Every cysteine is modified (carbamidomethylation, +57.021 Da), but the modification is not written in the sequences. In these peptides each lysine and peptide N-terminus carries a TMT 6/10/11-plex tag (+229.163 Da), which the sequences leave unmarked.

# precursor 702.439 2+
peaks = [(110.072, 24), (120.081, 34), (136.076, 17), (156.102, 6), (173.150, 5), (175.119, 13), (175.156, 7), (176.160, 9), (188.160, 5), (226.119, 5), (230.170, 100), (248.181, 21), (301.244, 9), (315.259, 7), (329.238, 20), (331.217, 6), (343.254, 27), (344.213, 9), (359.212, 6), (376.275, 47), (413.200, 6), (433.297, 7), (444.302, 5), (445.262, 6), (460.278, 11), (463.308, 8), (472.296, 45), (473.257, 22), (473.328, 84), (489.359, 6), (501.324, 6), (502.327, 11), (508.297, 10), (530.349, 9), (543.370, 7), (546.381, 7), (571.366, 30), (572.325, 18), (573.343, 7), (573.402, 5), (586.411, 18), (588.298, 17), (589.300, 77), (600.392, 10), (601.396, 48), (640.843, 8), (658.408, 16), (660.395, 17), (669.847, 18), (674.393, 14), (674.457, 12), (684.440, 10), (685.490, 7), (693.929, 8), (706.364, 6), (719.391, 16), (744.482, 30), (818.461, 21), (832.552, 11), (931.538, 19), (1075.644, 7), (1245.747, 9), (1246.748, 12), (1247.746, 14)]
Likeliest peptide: NEVFVLPK - 99%
Mods: only the fixed ones | Cleavages seen: 7 of 7 | Taxon: Oceanidesulfovibrio marinus | Order not fixed by the main ion series: none
Explained peaks:
120.081  immonium F
230.170  intact tag
344.213  b1
376.275  y1
445.262  a2
473.257  b2
473.328  y2
572.325  b3
586.411  y3
685.490  y4
693.929  prec-NH3++
719.391  b4
818.461  b5
832.552  y5
931.538  b6

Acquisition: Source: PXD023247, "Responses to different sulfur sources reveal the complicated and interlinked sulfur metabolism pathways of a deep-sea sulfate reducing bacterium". The sample was sourced from Oceanidesulfovibrio marinus. Experimental condition: run type: fraction series; strain: CS1; material: cells. Digestion enzyme: trypsin. Instrument: Q Exactive Plus, HCD.